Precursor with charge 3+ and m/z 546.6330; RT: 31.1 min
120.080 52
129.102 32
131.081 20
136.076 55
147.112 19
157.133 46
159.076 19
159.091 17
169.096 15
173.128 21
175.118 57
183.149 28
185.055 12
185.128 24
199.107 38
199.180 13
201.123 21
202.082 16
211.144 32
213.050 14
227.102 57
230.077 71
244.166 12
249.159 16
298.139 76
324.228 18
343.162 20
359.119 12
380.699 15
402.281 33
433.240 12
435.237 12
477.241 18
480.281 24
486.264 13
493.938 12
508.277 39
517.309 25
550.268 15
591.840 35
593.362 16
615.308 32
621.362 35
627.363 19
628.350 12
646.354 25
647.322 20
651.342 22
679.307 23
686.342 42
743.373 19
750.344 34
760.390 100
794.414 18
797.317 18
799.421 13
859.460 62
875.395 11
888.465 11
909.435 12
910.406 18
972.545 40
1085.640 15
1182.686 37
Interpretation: ASPEAPLLVNEDVKR [0.99]
Mods: none | Molecular formula: C71H120N20O24 | Theoretical neutral mass: 1636.8784 Da | Matched intensity: 41% | Bond coverage: 10 of 14 | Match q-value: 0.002 | Source protein: Dolichyl-diphosphooligosaccharide--protein glycosyltransferase subunit 1 (RPN1, E2RQ08) | Location: 24-38 | Observed mass: 1636.877 Da | Specificity: one end was not made by the enzyme | Residues the ladder does not order: A1-S2, P3-E4, P6-L7, V13-K14
Peak identities:
131.081: a2
159.076: b2
175.118: y1
298.139: int. PEA
324.228: int. PLL
343.162: int. VNE
359.119: int. NED
380.699: y6^2
402.281: y3
493.938: y13^3
508.277: int. PEAPL
517.309: y4
591.840: y10^2
621.362: int. PEAPLL
627.363: y11^2
646.354: y5
743.373: y6-17
760.390: y6
859.460: y7
972.545: y8
1182.686: y10

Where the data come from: Material from Canis lupus familiaris was analysed. Sample conditions: strain: MDCK; material: cells; genotype: FLAG-tagged ASK1 stable expression with tetracycline-inducible Scrib shRNA; extract: biotin switch, anti-FLAG immunoprecipitation of ASK1, trypsin digest. Protease for the digest: trypsin. Run on Q Exactive.